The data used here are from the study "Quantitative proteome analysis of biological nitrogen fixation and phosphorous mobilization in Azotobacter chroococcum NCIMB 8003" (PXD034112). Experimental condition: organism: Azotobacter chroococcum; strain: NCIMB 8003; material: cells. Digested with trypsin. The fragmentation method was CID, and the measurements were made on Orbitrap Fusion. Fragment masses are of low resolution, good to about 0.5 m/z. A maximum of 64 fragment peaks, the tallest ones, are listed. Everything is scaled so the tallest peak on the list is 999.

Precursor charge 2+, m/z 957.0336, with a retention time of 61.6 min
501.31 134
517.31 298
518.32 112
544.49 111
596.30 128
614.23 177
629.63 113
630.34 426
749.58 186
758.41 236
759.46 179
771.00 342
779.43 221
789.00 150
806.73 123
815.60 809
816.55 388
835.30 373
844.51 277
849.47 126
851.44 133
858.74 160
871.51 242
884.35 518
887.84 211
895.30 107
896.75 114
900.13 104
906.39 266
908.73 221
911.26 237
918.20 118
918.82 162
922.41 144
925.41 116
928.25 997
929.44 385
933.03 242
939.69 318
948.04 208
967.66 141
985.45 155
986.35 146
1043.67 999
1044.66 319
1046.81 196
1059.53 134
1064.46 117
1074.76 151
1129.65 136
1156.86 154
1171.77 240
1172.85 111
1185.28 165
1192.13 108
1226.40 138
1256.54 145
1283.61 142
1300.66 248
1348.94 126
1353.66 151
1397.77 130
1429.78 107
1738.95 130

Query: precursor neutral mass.
The m/z less the proton mass (1.00728), all multiplied by 2, is 1912.053 Da.

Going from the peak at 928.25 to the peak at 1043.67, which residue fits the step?
Gap: 115.42 | Match: aspartate (D) | Residue mass: 115.03

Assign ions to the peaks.
y(5) 517.31, y(6) 630.34, y(7) 758.41, y(8) 815.60, y(9) 928.25, y(10) 1043.67, y(11) 1171.77, y(14)^2 779.43, b(5) 614.23, b(8) 985.45, b(11) 1283.61, b(16) 1738.95, b(5)-18 596.30, p-18^2 948.04, y(5) 13C 518.32, y(8) 13C 816.55, y(9) 13C 929.44, y(10) 13C 1044.66, y(11) 13C 1172.85

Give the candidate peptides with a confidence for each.
LLEEEQKDLGQISAAIR
Probability correct: 0.99

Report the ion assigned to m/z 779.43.
That's y(14)^2 at m/z 779.43, in other words the last 14 residues (EEQKDLGQISAAIR), charge 2+.

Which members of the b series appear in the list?
b5, b8, b11 and b16.

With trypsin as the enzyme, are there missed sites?
After K7; 1 in total.